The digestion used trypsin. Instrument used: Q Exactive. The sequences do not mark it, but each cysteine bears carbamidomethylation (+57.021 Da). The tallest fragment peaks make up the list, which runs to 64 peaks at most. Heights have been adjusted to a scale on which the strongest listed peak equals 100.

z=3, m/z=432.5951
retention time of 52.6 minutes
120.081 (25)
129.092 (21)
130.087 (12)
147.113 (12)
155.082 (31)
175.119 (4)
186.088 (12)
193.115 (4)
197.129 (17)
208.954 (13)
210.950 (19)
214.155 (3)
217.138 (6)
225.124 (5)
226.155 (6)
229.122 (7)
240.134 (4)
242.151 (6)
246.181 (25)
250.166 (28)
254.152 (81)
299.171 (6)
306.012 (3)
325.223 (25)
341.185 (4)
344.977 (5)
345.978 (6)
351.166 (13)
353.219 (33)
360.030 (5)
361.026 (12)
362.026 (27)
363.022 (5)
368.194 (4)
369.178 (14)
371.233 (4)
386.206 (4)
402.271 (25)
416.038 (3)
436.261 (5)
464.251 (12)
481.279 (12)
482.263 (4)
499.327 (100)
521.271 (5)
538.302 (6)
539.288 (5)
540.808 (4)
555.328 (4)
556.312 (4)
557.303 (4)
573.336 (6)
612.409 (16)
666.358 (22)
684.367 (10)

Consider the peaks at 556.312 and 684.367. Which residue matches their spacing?
For a gap of 128.055, the match is glutamine (Q), with residue mass 128.059.

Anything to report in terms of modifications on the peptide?
No, none to report.

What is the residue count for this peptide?
Residues: 13.

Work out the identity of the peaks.
147.11,y1 +K
246.18,y2 +V
402.27,y4 +GV
499.33,y5 +P
250.17,y5++
612.41,y6 +I
242.15,b2 +QL
299.17,b3 +G
386.21,b4 +S
556.31,b6 +LG
684.37,b7 +Q
130.09,y1-NH3
225.12,b2-NH3
368.19,b4-H2O
369.18,b4-NH3
481.28,b5-H2O
482.26,b5-NH3
538.30,b6-H2O
539.29,b6-NH3
666.36,b7-H2O
214.16,a2
155.08,PG internal
186.09,GQ internal
254.15,PGV internal
353.22,PGVV internal
371.23,LGSL internal

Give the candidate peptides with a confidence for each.
QLGSLGQIPGVVK - 0.99